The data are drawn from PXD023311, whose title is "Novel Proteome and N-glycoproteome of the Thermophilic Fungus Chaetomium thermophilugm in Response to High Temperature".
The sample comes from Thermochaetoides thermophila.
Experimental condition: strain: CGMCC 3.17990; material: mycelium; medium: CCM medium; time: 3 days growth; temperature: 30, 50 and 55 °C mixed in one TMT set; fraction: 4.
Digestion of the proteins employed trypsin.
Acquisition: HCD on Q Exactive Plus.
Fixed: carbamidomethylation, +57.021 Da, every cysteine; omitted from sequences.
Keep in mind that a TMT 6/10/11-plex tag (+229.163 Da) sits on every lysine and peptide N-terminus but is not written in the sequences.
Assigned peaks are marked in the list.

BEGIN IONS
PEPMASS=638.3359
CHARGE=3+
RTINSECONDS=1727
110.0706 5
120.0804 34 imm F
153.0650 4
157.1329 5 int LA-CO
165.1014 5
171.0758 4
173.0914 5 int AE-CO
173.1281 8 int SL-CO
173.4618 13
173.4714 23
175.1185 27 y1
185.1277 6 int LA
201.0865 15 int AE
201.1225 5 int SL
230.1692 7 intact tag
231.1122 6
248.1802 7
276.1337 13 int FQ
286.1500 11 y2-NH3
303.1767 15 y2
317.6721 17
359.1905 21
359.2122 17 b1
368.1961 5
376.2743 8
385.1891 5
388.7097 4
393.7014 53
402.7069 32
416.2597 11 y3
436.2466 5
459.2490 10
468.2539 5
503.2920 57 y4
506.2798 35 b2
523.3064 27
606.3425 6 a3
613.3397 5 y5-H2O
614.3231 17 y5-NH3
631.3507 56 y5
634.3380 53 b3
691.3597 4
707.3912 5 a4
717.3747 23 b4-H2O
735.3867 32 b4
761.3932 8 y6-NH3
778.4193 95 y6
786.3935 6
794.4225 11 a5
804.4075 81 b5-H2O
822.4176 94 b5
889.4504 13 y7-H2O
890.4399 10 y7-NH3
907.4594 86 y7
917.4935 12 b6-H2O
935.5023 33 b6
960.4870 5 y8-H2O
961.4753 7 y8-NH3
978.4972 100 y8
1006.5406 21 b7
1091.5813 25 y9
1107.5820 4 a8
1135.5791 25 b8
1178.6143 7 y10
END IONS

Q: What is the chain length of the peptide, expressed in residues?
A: Its length is 14 residues.

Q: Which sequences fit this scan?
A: EFQTSLAEFQSLQR [very high]

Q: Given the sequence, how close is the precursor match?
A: Calc. m/z 638.3371, error -1.8 ppm.

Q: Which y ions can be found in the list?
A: y1, y2, y3, y4, y5, y6, y7, y8, y9 and y10.